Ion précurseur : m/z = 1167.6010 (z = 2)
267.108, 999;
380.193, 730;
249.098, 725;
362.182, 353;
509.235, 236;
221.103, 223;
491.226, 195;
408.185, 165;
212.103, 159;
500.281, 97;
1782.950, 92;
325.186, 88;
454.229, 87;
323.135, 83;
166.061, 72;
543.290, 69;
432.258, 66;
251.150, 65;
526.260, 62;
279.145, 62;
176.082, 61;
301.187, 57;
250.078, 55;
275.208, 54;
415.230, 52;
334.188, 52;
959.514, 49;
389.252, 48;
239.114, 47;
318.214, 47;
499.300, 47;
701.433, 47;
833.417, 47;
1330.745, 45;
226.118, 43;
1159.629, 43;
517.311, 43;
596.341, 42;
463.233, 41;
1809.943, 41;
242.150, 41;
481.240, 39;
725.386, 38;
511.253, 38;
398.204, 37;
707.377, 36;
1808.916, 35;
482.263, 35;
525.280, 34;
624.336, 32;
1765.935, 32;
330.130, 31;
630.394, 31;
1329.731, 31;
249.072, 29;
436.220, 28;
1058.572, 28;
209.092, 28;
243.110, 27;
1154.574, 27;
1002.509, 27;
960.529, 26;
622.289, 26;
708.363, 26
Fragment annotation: no assignments
Likeliest peptide: no confident match
Observed mass: 2333.187 Da

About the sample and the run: Enzyme: trypsin. These are HCD spectra.